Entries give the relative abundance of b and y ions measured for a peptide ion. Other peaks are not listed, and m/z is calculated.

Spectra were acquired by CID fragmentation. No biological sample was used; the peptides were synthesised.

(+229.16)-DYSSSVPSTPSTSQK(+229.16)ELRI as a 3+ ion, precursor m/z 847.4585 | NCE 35
288.203 ... 1071 (y2)
345.197 ... 2500 (b1)
401.287 ... 3215 (y3)
508.260 ... 1786 (b2)
530.330 ... 357 (y4)
551.843 ... 357 (y7++)
595.292 ... 1786 (b3)
602.367 ... 357 (y8++)
682.325 ... 1786 (b4)
694.409 ... 8569 (y10++)
744.933 ... 1071 (y11++)
769.357 ... 7856 (b5)
788.449 ... 357 (y12++)
836.975 ... 3572 (y13++)
868.425 ... 10000 (b6)
886.509 ... 1786 (y14++)
887.588 ... 714 (y5)
930.025 ... 1071 (y15++)
973.541 ... 1786 (y16++)
1006.023 ... 1071 (b15++)
1015.646 ... 357 (y6)
1017.057 ... 3215 (y17++)
1052.510 ... 1071 (b8)
1070.544 ... 8931 (b16++)
1098.589 ... 5000 (y18++)
1102.678 ... 1071 (y7)
1127.086 ... 1071 (b17++)
1153.557 ... 1428 (b9)
1203.726 ... 714 (y8)
1290.758 ... 714 (y9)
1387.811 ... 4285 (y10)
1575.890 ... 357 (y12)
1672.943 ... 2500 (y13)

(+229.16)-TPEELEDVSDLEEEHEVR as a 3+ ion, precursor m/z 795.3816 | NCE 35
270.648 ... 641 (y4++)
274.187 ... 3078 (y2)
331.218 ... 1667 (b1)
335.169 ... 128 (y5++)
403.230 ... 1539 (y3)
428.271 ... 1539 (b2)
464.212 ... 2565 (y7++)
520.754 ... 3846 (y8++)
540.289 ... 6156 (y4)
557.313 ... 3334 (b3)
578.267 ... 1539 (y9++)
621.784 ... 4359 (y10++)
669.331 ... 5129 (y5)
671.318 ... 4615 (y11++)
686.356 ... 10000 (b4)
728.831 ... 1923 (y12++)
798.374 ... 641 (y6)
799.440 ... 2437 (b5)
849.894 ... 1410 (y14++)
914.416 ... 1154 (y15++)
927.417 ... 8463 (y7)
928.482 ... 6795 (b6)
978.937 ... 385 (y16++)
991.457 ... 2179 (b15++)
1027.464 ... 3717 (y17++)
1040.501 ... 2437 (y8)
1043.509 ... 9873 (b7)
1055.979 ... 5512 (b16++)
1105.513 ... 5639 (b17++)
1142.578 ... 3717 (b8)
1155.528 ... 2949 (y9)
1229.610 ... 1154 (b9)
1242.560 ... 6283 (y10)
1341.628 ... 770 (y11)
1344.637 ... 3461 (b10)
1456.655 ... 641 (y12)
1457.721 ... 1026 (b11)
1586.763 ... 513 (b12)
1715.806 ... 256 (b13)
1844.849 ... 128 (b14)

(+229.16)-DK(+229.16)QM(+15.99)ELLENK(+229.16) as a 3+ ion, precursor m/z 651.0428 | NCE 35
345.197 ... 5000 (b1)
490.319 ... 7500 (y2)
553.799 ... 7500 (b5++)
610.341 ... 5000 (b6++)
619.361 ... 10000 (y3)
666.883 ... 5000 (b7++)
731.405 ... 7500 (b8++)
732.445 ... 7500 (y4)
788.426 ... 2500 (b9++)
803.966 ... 2500 (y9++)
845.529 ... 5000 (y5)

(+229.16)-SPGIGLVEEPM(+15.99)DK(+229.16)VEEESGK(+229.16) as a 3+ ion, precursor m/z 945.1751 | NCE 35
317.202 ... 1250 (b1)
520.329 ... 1250 (y3)
584.361 ... 1250 (b4)
649.372 ... 1250 (y4)
682.395 ... 10000 (y8++)
754.466 ... 1250 (b6)
778.414 ... 2500 (y5)
853.534 ... 2500 (b7)
861.953 ... 5000 (y11++)
907.457 ... 1250 (y6)
914.500 ... 2500 (b13++)
926.474 ... 2500 (y12++)
982.577 ... 2500 (b8)
1028.555 ... 1250 (b15++)
1111.620 ... 5000 (b9)
1125.582 ... 3750 (y16++)
1157.598 ... 1250 (b17++)
1259.161 ... 7500 (y19++)
1470.735 ... 2500 (b12)